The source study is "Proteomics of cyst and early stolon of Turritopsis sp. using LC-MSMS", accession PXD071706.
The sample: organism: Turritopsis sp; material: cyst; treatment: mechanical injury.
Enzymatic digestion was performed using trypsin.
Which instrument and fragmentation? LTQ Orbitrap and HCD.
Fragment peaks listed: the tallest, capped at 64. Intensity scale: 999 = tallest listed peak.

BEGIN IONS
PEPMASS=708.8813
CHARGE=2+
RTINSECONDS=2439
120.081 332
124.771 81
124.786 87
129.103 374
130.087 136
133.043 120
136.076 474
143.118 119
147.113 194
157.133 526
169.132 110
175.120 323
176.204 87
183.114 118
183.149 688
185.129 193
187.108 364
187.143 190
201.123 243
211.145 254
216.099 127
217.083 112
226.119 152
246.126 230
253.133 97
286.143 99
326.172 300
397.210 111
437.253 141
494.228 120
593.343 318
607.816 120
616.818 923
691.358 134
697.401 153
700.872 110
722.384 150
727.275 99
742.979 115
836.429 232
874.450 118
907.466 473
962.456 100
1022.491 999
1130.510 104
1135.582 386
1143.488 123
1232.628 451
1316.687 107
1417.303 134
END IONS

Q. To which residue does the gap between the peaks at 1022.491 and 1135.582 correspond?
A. The gap amounts to 113.091; the matching residue is leucine or isoleucine (L/I) at residue mass 113.084.

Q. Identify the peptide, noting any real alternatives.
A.
  AIPLDANEGVYVR (0.99)

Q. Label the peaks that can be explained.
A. 175.120 -> y1, 437.253 -> y3, 593.343 -> y5, 722.384 -> y6, 836.429 -> y7, 907.466 -> y8, 1022.491 -> y9, 1135.582 -> y10, 1232.628 -> y11, 616.818 -> y11²⁺, 185.129 -> b2, 607.816 -> y11-H2O²⁺, 157.133 -> a2, 183.149 -> internal IP-CO, 211.145 -> internal IP, 326.172 -> internal PLD, 397.210 -> internal PLDA, 136.076 -> imm Y

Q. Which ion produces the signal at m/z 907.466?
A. The peak at m/z 907.466 is y8: the last 8 residues (ANEGVYVR), charge 1+.

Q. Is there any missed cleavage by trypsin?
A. No missed sites.

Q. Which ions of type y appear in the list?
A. y1, y3, y5, y6, y7, y8, y9, y10 and y11.

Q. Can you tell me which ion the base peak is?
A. m/z 1022.491 represents y9, namely the last 9 residues (DANEGVYVR), charge 1+.